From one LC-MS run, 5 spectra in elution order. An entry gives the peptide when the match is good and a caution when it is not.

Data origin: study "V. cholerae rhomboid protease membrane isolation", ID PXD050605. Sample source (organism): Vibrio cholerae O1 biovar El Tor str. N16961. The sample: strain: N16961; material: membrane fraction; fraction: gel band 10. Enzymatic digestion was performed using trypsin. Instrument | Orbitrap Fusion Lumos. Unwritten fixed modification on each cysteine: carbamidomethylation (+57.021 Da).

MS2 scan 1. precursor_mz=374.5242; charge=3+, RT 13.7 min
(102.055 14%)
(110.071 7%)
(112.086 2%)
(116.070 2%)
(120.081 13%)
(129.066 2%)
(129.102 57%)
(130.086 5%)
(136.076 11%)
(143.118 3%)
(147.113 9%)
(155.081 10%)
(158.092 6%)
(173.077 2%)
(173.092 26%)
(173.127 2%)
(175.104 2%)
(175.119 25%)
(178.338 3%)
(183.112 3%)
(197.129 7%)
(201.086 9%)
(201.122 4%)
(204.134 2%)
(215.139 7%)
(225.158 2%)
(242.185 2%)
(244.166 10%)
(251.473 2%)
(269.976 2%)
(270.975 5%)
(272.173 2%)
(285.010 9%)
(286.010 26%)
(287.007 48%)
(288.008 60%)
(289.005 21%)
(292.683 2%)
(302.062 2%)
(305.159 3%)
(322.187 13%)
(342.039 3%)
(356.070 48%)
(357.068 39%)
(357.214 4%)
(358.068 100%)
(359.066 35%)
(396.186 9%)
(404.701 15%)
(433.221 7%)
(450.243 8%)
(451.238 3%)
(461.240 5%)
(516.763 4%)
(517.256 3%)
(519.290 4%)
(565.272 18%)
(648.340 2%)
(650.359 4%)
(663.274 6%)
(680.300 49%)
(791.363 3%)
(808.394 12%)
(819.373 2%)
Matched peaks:
175.12 → y1
322.19 → y2
450.24 → y3
565.27 → y4
680.30 → y5
808.39 → y6
404.70 → y6^2+
461.24 → y7^2+
201.09 → b2
158.09 → y1-NH3
305.16 → y2-NH3
433.22 → y3-NH3
663.27 → y5-NH3
791.36 → y6-NH3
396.19 → y6-NH3^2+
516.76 → y8-H2O^2+
517.26 → y8-NH3^2+
173.09 → a2
357.21 → internal-LKD
102.06 → imm. E
112.09 → imm. R-NH3
120.08 → imm. F
Call: AELKDN[Deamidated]QFR
Confidence: 90%
Alternative assignments: AELKDNQ[Deamidated]FR (prob. 5%)
Same sequence; the site is what is uncertain.
Modifications: deamidation on N6; Mass error: -0.5 ppm; Order not fixed by the main ion series: A1-E2

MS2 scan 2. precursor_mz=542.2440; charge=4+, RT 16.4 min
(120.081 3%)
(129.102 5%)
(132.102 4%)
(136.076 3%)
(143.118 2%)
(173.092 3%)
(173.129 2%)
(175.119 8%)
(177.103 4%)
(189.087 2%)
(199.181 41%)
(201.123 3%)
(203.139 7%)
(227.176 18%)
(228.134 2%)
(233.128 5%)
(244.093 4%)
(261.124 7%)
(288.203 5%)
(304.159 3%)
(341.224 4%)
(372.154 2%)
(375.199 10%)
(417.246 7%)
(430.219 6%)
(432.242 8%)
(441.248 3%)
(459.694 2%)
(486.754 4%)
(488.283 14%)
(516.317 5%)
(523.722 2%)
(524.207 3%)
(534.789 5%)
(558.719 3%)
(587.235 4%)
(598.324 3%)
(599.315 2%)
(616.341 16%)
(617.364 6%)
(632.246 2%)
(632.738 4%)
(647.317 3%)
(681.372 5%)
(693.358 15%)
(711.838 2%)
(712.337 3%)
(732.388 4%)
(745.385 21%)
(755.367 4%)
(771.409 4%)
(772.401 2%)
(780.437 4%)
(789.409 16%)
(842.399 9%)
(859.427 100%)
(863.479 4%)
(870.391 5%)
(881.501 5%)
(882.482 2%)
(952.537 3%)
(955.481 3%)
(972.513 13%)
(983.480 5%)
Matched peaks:
175.12 → y1
288.20 → y2
417.25 → y3
516.32 → y4
617.36 → y5
732.39 → y6
789.41 → y7
459.69 → b8^2+
524.21 → b9^2+
632.74 → b11^2+
771.41 → y7-H2O
Call: VHAHDENN[Deamidated]ECGIGDTVEIR
Confidence: 45%
Alternative assignments: VHAHDEN[Deamidated]NECGIGDTVEIR (prob. 40%); something else (prob. 15%)
Same sequence; the site is what is uncertain.

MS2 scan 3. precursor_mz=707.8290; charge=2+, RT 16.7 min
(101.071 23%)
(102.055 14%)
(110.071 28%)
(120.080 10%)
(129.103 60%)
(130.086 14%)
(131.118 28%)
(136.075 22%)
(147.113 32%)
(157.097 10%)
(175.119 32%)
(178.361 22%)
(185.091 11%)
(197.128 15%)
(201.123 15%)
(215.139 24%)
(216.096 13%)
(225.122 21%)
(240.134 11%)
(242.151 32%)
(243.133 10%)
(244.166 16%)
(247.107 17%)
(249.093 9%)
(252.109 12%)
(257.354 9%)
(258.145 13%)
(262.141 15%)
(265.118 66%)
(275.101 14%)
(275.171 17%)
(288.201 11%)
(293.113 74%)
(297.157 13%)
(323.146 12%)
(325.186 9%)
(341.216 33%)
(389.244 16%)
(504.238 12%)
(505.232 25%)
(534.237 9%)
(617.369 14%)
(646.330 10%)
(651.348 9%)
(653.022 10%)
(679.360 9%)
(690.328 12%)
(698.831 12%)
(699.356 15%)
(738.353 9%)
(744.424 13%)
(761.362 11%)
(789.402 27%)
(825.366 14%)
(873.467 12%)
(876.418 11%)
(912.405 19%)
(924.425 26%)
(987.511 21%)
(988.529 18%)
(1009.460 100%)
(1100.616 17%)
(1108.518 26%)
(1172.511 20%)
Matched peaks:
262.14 → y2
504.24 → y5
738.35 → y7
825.37 → y8
912.41 → y9
1009.46 → y10
505.23 → y10^2+
293.11 → b2
275.10 → b2-H2O
102.06 → a1
265.12 → a2
698.83 → prec-H2O^2+
136.08 → imm. Y
Call: EYLPSSYANGAKD
Confidence: 99%
Alternative assignments: none in contention
Modifications: none; Mass error: +1.6 ppm; Specificity: one end was not made by the enzyme; Order not fixed by the main ion series: E1-Y2, Y7-A8, N9-A11, K12-D13

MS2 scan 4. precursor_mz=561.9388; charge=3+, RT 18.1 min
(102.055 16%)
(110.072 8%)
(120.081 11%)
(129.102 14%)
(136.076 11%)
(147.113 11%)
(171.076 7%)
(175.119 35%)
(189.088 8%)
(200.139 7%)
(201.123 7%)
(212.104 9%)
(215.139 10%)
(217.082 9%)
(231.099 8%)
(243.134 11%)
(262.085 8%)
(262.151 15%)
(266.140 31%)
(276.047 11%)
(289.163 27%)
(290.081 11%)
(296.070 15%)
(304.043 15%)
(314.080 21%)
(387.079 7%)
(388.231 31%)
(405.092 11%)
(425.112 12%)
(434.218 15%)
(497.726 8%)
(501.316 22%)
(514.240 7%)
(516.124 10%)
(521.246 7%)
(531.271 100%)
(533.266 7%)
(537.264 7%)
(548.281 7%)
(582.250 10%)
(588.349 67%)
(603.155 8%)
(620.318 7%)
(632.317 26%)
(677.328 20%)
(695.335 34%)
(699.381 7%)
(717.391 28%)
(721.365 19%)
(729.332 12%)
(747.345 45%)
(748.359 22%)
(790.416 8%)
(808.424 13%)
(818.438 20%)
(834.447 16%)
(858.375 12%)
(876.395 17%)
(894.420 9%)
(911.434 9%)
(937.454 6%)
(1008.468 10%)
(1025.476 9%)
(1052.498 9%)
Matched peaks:
175.12 → y1
434.22 → y3
531.27 → y4
266.14 → y4^2+
632.32 → y5
747.35 → y6
876.40 → y7
695.34 → b6
808.42 → b7
937.45 → b8
1052.50 → b9
514.24 → y4-NH3
729.33 → y6-H2O
858.38 → y7-H2O
548.28 → b5-H2O
677.33 → b6-H2O
790.42 → b7-H2O
201.12 → a2
102.06 → imm. E
110.07 → imm. H
Call: IN[Deamidated]HTVELEDTPCVR
Confidence: 90%
Alternative assignments: none in contention
Modifications: deamidation on N2; Mass error: +0.7 ppm; Order not fixed by the main ion series: I1-E6, C12-V13

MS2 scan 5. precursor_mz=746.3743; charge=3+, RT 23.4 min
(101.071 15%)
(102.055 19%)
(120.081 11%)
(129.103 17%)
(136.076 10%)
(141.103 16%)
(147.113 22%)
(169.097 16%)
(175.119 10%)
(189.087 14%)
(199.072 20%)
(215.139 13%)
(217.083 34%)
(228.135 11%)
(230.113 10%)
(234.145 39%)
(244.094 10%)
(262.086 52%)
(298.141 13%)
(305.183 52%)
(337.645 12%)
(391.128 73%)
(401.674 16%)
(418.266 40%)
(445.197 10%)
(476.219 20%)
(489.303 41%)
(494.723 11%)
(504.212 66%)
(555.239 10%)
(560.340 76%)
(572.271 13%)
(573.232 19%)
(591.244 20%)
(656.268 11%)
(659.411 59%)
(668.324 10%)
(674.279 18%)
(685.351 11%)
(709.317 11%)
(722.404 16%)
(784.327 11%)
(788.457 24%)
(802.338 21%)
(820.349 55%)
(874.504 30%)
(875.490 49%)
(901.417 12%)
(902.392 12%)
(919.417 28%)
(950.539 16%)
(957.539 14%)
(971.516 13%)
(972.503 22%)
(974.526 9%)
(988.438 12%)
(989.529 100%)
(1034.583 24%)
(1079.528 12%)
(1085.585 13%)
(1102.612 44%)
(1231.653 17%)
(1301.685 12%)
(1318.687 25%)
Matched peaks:
147.11 → y1
234.15 → y2
305.18 → y3
418.27 → y4
489.30 → y5
560.34 → y6
659.41 → y7
788.46 → y8
875.49 → y9
989.53 → y10
1102.61 → y11
1231.65 → y12
1318.69 → y13
262.09 → b2
391.13 → b3
504.21 → b4
591.24 → b5
820.35 → b7
919.42 → b8
129.10 → y1-H2O
971.52 → y10-H2O
972.50 → y10-NH3
1085.59 → y11-NH3
573.23 → b5-H2O
674.28 → b6-H2O
802.34 → b7-H2O
901.42 → b8-H2O
902.39 → b8-NH3
988.44 → b9-H2O
476.22 → a4
189.09 → internal-ST
199.07 → internal-SE-H2O
217.08 → internal-SE
228.14 → internal-QV
230.11 → internal-TQ
244.09 → internal-NE
101.07 → imm. Q
102.06 → imm. E
Call: M[Oxidation]NEISTQVSELNSQ[Deamidated]VAALASK
Confidence: 95%
Alternative assignments: none in contention
Modifications: oxidation on M1 and deamidation on Q14; Mass error: +5.3 ppm; Order not fixed by the main ion series: M1-N2, T6-Q7